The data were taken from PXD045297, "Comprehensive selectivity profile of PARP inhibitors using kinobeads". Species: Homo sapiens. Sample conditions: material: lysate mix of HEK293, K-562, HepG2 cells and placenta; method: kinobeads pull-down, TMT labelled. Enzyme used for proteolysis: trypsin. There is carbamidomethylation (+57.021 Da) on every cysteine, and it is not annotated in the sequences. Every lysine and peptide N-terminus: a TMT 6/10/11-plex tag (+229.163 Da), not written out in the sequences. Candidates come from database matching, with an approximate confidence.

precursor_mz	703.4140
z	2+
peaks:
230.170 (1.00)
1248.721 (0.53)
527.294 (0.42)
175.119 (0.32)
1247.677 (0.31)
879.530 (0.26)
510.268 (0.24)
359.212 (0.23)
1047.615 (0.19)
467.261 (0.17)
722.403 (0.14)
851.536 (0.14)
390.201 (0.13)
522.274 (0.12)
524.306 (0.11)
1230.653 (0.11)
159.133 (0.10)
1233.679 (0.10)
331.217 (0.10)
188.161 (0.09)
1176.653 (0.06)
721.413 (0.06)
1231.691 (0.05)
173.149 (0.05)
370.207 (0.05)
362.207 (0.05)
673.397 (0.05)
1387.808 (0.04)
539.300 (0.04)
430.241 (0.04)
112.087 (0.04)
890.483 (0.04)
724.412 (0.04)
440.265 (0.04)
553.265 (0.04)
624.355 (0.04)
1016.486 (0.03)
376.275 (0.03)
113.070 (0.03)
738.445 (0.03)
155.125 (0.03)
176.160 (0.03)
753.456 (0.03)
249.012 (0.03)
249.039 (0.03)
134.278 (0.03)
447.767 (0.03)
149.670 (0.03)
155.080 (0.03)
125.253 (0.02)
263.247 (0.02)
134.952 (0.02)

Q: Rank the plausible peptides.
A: EYKPPGTR (confidence 95%)

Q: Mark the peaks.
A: R-17 immonium = 112.087; y1 = 175.119; cleaved tag = 230.170; a1 = 331.217; b1 = 359.212; y4 = 430.241; y5-17 = 510.268; b2 = 522.274; y7^2 = 524.306; y5 = 527.294; a3 = 851.536; b3 = 879.530; y7 = 1047.615; b7 = 1231.691

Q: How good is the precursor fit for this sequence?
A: Theoretical m/z 703.4138; mass error +0.3 ppm.

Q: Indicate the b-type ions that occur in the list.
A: b1, b2, b3 and b7.